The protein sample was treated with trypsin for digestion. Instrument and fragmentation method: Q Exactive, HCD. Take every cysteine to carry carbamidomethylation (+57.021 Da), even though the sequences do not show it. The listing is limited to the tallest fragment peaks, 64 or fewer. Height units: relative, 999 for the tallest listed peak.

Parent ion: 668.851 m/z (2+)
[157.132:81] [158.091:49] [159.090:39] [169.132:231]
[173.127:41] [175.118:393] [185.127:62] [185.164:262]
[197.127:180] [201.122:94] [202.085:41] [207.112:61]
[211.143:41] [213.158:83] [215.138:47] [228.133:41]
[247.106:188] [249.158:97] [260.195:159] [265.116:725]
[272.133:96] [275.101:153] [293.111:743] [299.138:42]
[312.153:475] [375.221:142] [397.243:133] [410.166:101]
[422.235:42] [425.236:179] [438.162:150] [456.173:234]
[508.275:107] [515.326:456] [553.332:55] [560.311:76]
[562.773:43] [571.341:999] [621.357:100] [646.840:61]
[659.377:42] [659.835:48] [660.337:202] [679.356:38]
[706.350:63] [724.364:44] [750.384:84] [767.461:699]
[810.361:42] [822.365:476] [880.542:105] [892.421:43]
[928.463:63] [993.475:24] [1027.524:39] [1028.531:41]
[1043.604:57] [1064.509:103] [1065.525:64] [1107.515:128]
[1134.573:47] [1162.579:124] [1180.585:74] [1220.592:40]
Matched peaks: no ion series assigned
Best match: unassigned